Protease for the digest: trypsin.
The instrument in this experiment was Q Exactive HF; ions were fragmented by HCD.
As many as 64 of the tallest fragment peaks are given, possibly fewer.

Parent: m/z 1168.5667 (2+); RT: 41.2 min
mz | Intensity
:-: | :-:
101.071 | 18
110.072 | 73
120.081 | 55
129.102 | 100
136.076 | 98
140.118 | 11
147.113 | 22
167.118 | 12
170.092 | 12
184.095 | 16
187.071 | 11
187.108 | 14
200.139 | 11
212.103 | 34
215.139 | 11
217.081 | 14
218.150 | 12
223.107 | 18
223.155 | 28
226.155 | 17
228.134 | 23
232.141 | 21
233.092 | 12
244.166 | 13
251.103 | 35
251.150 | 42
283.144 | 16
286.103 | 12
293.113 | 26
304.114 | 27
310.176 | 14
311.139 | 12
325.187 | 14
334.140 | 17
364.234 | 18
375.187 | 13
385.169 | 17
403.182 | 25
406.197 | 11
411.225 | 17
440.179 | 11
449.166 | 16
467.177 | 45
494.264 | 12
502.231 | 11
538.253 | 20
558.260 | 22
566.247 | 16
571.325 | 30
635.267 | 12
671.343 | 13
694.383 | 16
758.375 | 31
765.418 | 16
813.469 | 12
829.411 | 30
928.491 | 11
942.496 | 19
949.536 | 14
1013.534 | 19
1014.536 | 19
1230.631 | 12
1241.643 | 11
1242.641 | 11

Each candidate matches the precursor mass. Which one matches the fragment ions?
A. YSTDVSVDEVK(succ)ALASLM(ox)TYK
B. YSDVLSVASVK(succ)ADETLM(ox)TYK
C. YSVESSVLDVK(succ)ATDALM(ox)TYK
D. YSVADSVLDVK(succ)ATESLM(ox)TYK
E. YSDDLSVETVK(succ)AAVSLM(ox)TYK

A.

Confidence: high, 99%
Explained peaks: y1-H2O (129.102), immonium Y (136.076), y1 (147.113), a2 (223.107), b2-H2O (233.092), b2 (251.103), STD-H2O internal (286.103), STD internal (304.114), y2 (310.176), b3-H2O (334.140), STDV internal (403.182), y3 (411.225), b4-H2O (449.166), b4 (467.177), y4-CH4SO (494.264), a5 (538.253), y4 (558.260), b5 (566.247), b6-H2O (635.267), y5 (671.343), y6 (758.375), y7-CH4SO (765.418), y7 (829.411), y8 (942.496), y9-CH4SO (949.536), y9 (1013.534), y9 M+1 (1014.536), y10 (1241.643), y10 M+1 (1242.641)